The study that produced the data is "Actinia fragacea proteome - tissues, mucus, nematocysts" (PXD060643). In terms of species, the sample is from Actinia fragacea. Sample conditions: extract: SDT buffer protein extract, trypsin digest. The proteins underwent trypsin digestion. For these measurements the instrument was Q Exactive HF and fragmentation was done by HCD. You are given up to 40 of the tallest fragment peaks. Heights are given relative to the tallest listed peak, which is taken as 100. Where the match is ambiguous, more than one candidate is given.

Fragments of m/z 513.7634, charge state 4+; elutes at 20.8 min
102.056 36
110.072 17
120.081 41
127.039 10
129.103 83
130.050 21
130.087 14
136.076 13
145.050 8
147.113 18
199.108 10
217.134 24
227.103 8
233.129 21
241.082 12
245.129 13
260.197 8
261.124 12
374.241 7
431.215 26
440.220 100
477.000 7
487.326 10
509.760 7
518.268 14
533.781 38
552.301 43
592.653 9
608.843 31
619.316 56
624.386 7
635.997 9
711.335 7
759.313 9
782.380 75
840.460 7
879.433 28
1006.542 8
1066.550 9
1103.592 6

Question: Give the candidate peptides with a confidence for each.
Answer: (ac)-SEENKEVKPESEHINLK
How sure: 0.99

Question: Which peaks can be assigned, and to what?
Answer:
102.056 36 a1
110.072 17 Imm-H
120.081 41 unassigned
127.039 10 unassigned
129.103 83 y1-18
130.050 21 b1
130.087 14 y1-17
136.076 13 unassigned
145.050 8 unassigned
147.113 18 y1
199.108 10 unassigned
217.134 24 unassigned
227.103 8 unassigned
233.129 21 unassigned
241.082 12 b2-18
245.129 13 unassigned
260.197 8 y2
261.124 12 unassigned
374.241 7 y3
431.215 26 unassigned
440.220 100 unassigned
477.000 7 unassigned
487.326 10 y4
509.760 7 unassigned
518.268 14 unassigned
533.781 38 y9^2
552.301 43 unassigned
592.653 9 unassigned
608.843 31 unassigned
619.316 56 unassigned
624.386 7 y5
635.997 9 unassigned
711.335 7 unassigned
759.313 9 b6
782.380 75 unassigned
840.460 7 y7
879.433 28 unassigned
1006.542 8 unassigned
1066.550 9 y9
1103.592 6 unassigned

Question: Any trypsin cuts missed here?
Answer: 1 missed, following K5.

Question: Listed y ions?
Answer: y1, y2, y3, y4, y5, y7 and y9.

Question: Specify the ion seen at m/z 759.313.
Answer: The annotation at m/z 759.313 is b6, which stands for the first 6 residues (SEENKE), charge 1+.

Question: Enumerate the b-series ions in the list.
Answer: b1 and b6.